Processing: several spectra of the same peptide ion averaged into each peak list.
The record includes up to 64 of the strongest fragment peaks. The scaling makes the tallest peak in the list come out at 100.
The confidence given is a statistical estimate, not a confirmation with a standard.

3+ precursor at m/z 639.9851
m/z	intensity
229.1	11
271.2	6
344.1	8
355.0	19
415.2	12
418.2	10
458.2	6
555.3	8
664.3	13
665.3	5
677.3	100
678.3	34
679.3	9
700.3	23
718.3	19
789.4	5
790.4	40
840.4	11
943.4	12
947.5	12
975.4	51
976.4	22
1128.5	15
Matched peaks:
| m/z | ion |
|---|---|
| 677.3 | y5 |
| 790.4 | y6 +I |
| 975.4 | y8 +NA |
| 943.4 | b8 |
| 1128.5 | b10 +NA |
| 271.2 | y2-NH3 |
| 344.1 | b3-NH3 |
| 700.3 | b6-NH3 |
| 678.3 | y5 isotope |
| 976.4 | y8 isotope |
Top hit: KTMEINPENAIMEELR (confidence 60%); alternatively another sequence or form (confidence 40%)

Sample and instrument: The sample is from Zea mays. Frag. method: HCD. Low-resolution MS/MS; allow 0.5 m/z on fragment masses.